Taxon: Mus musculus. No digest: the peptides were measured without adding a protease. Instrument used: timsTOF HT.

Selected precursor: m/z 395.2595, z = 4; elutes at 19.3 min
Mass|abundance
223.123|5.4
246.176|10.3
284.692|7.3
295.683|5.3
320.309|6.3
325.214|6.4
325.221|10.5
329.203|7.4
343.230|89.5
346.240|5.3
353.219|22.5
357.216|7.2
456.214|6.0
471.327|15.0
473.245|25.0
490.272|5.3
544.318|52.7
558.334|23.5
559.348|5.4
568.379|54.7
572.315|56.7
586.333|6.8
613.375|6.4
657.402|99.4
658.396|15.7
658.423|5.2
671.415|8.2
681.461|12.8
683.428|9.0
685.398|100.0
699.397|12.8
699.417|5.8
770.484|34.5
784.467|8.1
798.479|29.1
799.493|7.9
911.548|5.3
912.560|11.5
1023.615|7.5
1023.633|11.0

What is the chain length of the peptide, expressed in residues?
Peptide length = 15 residues.

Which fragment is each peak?
y3 +PVK (343.230), y4 +K (471.327), y5 +P (568.379), y5++ (284.692), y6 +L (681.461), y13++ (683.428), b7++ (357.216), b8 +A (784.467), y3-H2O (325.221)

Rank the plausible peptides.
VIVTRSGAILPKPVK
Certainty: confident

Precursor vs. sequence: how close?
Calculation gives m/z 395.2580, hence an error of +3.8 ppm.